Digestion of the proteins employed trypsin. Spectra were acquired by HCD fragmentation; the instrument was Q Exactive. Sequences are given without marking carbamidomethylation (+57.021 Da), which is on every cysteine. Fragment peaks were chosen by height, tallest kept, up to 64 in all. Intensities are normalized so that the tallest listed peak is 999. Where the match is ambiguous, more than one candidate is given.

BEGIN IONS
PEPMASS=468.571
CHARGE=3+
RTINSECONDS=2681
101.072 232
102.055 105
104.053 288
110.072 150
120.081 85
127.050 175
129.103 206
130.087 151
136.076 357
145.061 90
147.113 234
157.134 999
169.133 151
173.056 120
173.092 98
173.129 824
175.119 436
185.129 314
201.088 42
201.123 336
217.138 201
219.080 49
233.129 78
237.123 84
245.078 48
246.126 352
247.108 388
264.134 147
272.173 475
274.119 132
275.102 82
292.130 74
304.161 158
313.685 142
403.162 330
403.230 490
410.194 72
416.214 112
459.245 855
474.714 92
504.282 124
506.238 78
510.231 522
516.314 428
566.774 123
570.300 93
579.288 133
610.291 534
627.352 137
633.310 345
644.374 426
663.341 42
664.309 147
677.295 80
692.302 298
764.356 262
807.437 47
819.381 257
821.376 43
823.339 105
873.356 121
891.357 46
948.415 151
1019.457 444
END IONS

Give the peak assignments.
immonium E at 102.06 | y1-H2O at 129.10 | y1-NH3 at 130.09 | y1 at 147.11 | a2 at 157.13 | b2 at 185.13 | y7++ at 410.19 | y4 at 416.21 | y8++ at 474.71 | y9++ at 510.23 | y10++ at 566.77 | y11++ at 610.29 | y7 at 819.38 | y8 at 948.42 | y9 at 1019.46

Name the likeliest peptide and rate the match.
ALSIAESCRPGDK [99%]

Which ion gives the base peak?
m/z 157.134 = a2; the first 2 residues (AL), charge 1+, minus CO.

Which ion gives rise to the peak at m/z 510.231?
m/z 510.231 is due to y9++, that is, the last 9 residues (AESCRPGDK), charge 2+.

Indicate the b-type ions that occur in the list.
b2.

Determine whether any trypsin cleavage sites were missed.
No missed sites.